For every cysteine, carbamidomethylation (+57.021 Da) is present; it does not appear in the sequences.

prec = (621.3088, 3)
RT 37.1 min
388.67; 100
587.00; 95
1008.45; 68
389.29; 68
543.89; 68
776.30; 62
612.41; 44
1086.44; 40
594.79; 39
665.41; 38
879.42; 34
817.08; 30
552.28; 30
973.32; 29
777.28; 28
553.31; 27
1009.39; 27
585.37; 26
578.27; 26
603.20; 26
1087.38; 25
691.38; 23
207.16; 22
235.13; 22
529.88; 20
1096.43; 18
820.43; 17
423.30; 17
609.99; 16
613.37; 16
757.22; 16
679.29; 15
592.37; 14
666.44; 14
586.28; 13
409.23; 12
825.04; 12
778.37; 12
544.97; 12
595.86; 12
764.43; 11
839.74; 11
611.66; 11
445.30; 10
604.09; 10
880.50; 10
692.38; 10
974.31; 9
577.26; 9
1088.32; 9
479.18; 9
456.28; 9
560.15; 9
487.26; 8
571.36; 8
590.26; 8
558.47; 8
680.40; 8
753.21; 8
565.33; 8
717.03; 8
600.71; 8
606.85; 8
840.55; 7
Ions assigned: [(388.67, "y8(2+)"), (543.89, "b9(2+)"), (776.30, "y8"), (1086.44, "b9"), (973.32, "b8"), (777.28, "y8 iso1"), (1087.38, "b9 iso1"), (609.99, "y12(2+)"), (757.22, "b6"), (679.29, "y7"), (592.37, "b10(2+)"), (409.23, "y3"), (825.04, "y15(2+)"), (445.30, "y9(2+)"), (974.31, "b8 iso1"), (487.26, "b8(2+)"), (680.40, "y7 iso1"), (565.33, "y5"), (600.71, "y12-H2O(2+)")]
Proposed peptide: NVDEWLTDLPGGGVSFR [0.99]
Modified residues: none
Molecular formula: C83H124N22O27
Share of listed intensity explained: 34%
Bond coverage: 8 of 16
Precursor neutral mass: 1860.905 Da

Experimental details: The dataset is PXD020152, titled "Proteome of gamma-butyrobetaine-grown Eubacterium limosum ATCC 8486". The sample material stems from Eubacterium limosum. Sample conditions: strain: ATCC 8486; genome: CP019962.1; material: cells; treatment: gamma-butyrobetaine as growth substrate; dose: 50 mM; medium: defined anaerobic low salt medium. The digest was prepared with trypsin. Tandem mass spectra were obtained on Orbitrap Fusion. Fragment masses are of low resolution, good to about 0.5 m/z.